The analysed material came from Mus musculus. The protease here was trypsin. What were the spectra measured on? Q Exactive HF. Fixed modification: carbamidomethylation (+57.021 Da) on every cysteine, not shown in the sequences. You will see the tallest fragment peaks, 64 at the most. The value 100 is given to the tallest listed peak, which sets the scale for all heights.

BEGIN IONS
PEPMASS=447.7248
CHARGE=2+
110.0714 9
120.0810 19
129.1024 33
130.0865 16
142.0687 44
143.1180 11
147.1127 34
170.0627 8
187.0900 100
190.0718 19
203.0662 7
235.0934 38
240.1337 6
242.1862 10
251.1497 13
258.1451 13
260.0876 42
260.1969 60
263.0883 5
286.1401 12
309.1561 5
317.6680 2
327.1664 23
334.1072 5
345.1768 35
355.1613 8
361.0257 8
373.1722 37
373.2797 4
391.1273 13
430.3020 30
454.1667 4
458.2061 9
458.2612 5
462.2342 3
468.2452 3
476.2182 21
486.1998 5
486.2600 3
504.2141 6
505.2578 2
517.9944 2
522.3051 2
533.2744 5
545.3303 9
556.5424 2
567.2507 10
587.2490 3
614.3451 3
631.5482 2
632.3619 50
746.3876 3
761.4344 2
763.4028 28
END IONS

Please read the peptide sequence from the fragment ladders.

For precursor m/z 447.7248 and charge 2+: neutral mass 893.435 Da.

y series, read from the C-terminus, starting from water plus a proton (19.018):
y1 147.1127: +128.0949 = K
y2 260.1969: +113.0842 = L/I
y3 373.2797: +113.0828 = L/I
y4 430.3020: +57.0223 = G
y5 545.3303: +115.0283 = possibly D
y6 632.3619: +87.0316 = S
y7 763.4028: +131.0409 = M
Final y -> MH+: 131.04 = M

Reading, N- to C-terminus: MMS(115.0283 Da)GLLK (unresolved stretches are given as masses). L = Leu or Ile.

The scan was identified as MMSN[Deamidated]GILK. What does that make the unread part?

Gap 115.0283 -> N[Deamidated] (115.027)
Whole peptide: calculated 893.435 Da, measured 893.435.

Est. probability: 0.99
Peaks accounted for: y1-H2O+ 129.1024; y1-NH3+ 130.0865; y1+ 147.1127; a2+ 235.0934; y2-H2O+ 242.1862; internal SN[Deamidated]G 260.0876; y2+ 260.1969; b2+ 263.0883; internal N[Deamidated]GI 286.1401; internal MSN[Deamidated] 334.1072; internal SN[Deamidated]GI 373.1722; y3+ 373.2797; internal MSN[Deamidated]G 391.1273; y4+ 430.3020; y5+ 545.3303; y6-H2O+ 614.3451; y6+ 632.3619; y7+ 763.4028